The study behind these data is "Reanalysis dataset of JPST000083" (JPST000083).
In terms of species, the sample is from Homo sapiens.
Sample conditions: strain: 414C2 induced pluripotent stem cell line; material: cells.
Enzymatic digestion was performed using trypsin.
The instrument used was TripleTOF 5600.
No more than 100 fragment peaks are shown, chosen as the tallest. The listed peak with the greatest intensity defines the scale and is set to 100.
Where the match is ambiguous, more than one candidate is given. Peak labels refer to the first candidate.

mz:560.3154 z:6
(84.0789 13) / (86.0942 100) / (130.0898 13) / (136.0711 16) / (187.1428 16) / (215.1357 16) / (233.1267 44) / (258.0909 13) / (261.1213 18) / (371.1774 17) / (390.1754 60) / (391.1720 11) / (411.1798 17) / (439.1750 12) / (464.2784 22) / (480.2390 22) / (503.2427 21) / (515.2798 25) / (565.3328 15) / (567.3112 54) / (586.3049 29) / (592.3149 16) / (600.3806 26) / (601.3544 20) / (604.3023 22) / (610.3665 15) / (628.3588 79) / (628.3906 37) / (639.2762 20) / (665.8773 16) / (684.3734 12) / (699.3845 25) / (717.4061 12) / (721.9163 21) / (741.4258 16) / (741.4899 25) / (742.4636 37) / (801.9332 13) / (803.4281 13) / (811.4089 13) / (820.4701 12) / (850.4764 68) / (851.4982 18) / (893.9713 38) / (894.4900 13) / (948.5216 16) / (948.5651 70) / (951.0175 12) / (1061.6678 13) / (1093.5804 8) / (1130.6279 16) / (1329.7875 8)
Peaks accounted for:
464.2784  y4+
601.3544  y5+
851.4982  y7+
948.5651  y8+
721.9163  y12++
801.9332  y13++
850.4764  y14++
567.3112  y14+++
893.9713  y15++
515.2798  b5+
628.3588  b6+
1130.6279  b10+
130.0898  y1-NH3+
610.3665  b6-H2O+
820.4701  b15-H2O++
600.3806  a6+
371.1774  int(PC(cam)L)
604.3023  int(PYEIT)
86.0942  immonium L/I
Match: KGELSIIPYEITLLSPC(cam)LHMLPHLHFGLK
How sure: strong, 90%
Bonds covered: 11 of 28
Protein: Lysine--tRNA ligase (KARS1, Q15046)
Species: Homo sapiens
Stretches of unproven order: K1-S5, I7-E10, I11-L14, L18-L21, H23-L24, F26-K29